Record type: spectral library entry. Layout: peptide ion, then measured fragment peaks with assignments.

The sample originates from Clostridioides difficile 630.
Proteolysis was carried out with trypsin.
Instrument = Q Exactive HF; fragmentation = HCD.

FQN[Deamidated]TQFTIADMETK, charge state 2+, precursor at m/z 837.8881
101.071 | 2 = Imm-Q
120.081 | 100 = Imm-F
129.103 | 7 = y1-H2O
130.087 | 3 = y1-NH3
136.076 | 2
147.113 | 9 = y1
157.134 | 2 = internal IA-CO
165.102 | 45
175.118 | 2
185.129 | 3 = internal IA
186.091 | 2
199.071 | 2 = internal N[Deamidated]T-H2O
201.123 | 2
216.099 | 2
217.082 | 2 = internal N[Deamidated]T
229.118 | 5
230.150 | 2 = y2-H2O
231.114 | 2
242.081 | 6
246.182 | 2
248.136 | 2 = a2
248.163 | 15 = y2
259.108 | 16 = b2-NH3
261.090 | 2 = internal ME
276.134 | 27 = b2
305.996 | 4
310.103 | 2
327.131 | 7 = internal QN[Deamidated]T-H2O
328.115 | 2
345.142 | 6 = internal QN[Deamidated]T
359.189 | 5 = y3-H2O
377.206 | 2 = y3
438.162 | 2
456.177 | 5
457.174 | 3
492.214 | 3 = b4
503.295 | 2
508.243 | 17 = y4
546.256 | 2
575.247 | 5
623.271 | 13 = y5
645.326 | 2
676.308 | 2
688.333 | 3
694.308 | 28 = y6
755.352 | 6 = y13-H2O²⁺
777.382 | 2
807.391 | 15 = y7
808.379 | 2
820.369 | 2
858.474 | 3
890.501 | 18
908.441 | 24 = y8
973.513 | 5
1055.510 | 22 = y9
1166.540 | 7 = y10-NH3
1167.528 | 2 = b10
1173.632 | 2
1183.567 | 8 = y10
1262.534 | 2
1284.612 | 6 = y11
1381.635 | 4 = y12-H2O
1382.620 | 2 = y12-NH3
1399.648 | 20 = y12
Confidence in the match: 99%